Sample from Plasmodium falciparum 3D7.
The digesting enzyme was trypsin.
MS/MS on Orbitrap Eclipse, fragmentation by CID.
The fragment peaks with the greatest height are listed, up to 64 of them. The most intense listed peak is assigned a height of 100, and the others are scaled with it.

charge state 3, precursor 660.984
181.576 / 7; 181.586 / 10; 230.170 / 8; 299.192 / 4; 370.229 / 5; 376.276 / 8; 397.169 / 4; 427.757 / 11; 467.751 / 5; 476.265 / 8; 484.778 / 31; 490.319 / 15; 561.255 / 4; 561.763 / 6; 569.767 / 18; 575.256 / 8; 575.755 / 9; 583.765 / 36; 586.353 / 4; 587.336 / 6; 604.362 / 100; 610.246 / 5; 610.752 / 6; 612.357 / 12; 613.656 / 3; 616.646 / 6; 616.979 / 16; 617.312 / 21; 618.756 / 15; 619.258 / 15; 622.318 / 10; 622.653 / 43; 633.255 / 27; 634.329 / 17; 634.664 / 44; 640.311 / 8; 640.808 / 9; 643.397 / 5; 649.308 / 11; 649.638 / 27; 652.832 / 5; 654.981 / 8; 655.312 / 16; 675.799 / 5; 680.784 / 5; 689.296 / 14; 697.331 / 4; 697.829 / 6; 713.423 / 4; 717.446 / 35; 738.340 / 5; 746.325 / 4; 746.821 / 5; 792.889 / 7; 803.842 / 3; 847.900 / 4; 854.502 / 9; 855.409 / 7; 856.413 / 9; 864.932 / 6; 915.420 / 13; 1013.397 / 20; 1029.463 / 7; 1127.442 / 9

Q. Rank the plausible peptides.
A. [+229.1629]-S[+79.9663]NNLC[+57.0215]DNHINNK[+229.1629], probability 99%

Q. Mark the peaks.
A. 230.170 tag ion, 376.276 y1, 397.169 b1, 427.757 y5++, 476.265 y6-NH3++, 484.778 y6++, 490.319 y2, 583.765 b8-H3PO4++, 586.353 y3-H2O, 587.336 y3-NH3, 604.362 y3, 640.311 b9-H3PO4++, 640.808 b9-H3PO4++ isotope, 654.981 prec-H2O+++, 655.312 prec-NH3+++, 680.784 b9-NH3++, 689.296 b9++, 697.331 b10-H3PO4++, 697.829 b10-H3PO4++ isotope, 717.446 y4, 738.340 b4, 792.889 y11++, 854.502 y5, 915.420 b6-H3PO4, 1013.397 b6, 1029.463 b7-H3PO4, 1127.442 b7

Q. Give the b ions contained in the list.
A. b1, b4, b6, b7 and b9.

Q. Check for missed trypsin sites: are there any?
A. None present.

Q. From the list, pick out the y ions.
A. y1, y2, y3, y4, y5, y6 and y11.